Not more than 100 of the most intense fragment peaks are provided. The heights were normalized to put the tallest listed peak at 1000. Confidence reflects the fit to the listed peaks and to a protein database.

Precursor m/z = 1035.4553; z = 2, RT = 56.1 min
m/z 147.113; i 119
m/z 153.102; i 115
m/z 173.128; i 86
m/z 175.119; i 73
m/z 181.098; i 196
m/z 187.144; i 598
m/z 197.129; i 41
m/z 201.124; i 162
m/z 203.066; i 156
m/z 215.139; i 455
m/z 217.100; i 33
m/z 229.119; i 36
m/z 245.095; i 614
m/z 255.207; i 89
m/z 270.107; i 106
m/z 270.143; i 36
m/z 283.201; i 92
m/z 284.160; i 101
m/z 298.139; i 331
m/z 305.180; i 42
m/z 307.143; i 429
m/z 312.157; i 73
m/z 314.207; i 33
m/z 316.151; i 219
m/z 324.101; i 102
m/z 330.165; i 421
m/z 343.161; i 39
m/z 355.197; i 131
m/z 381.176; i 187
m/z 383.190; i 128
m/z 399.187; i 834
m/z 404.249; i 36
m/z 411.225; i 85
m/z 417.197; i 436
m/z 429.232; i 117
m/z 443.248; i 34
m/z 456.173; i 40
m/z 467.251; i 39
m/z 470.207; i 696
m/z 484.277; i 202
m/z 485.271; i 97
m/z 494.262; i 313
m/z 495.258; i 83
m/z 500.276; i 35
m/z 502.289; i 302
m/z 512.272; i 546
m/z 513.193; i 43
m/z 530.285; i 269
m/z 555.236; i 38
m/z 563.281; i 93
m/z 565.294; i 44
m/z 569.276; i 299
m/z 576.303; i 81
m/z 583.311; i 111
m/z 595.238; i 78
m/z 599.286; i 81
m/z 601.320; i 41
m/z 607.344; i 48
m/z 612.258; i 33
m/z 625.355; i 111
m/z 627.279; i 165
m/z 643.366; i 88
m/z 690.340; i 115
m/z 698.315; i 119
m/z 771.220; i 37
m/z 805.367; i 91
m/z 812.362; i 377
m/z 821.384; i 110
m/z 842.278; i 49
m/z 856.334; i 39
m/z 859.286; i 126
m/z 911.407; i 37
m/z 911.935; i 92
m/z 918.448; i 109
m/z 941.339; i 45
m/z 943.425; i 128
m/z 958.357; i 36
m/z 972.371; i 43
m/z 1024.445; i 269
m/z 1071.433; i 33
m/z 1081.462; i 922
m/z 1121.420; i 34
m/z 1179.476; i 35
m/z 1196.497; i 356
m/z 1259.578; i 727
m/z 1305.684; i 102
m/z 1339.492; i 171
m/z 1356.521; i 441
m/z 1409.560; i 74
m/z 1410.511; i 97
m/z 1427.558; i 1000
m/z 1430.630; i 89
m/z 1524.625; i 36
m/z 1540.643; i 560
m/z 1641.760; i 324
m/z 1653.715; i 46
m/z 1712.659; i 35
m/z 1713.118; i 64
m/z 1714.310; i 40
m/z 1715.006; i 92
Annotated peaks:
y1 147.113
int. SI-CO 173.128
a2 187.144
b2-H2O 197.129
int. SI 201.124
int. DS 203.066
b2 215.139
int. LD 229.119
int. DGP 270.107
int. LDS-H2O 298.139
y2 307.143
b3-H2O 312.157
int. SII 314.207
int. LDS 316.151
int. YC[+57.0215] 324.101
b3 330.165
int. NEV 343.161
b4-H2O 399.187
b4 417.197
int. LDSI 429.232
int. PDNE 456.173
y3 470.207
a5 502.289
b5-H2O 512.272
b5 530.285
y4 569.276
b6-H2O 625.355
b6 643.366
y5 698.315
y6 812.362
y8 1024.445
y9 1081.462
y10 1196.497
y11-NH3 1339.492
y11 1356.521
y12-H2O 1409.560
y12 1427.558
y13 1540.643
y14 1653.715
Best match: TLDSIIAC[+57.0215]DGPDNEVYC[+57.0215]K (0.90)
Modifications: carbamidomethylation on C8 and carbamidomethylation on C17; Formula: C86H136N22O33S2; Monoisotopic mass: 2068.9082 Da; Error: -5.8 ppm; Intensity explained: 64%

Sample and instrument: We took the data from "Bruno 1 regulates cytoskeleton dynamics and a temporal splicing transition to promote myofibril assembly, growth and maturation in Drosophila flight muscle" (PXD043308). Derived from Drosophila melanogaster. Sample conditions: material: flight muscle. Enzymatic digestion was performed using trypsin. Fragmentation by HCD; spectra measured on Q Exactive HF.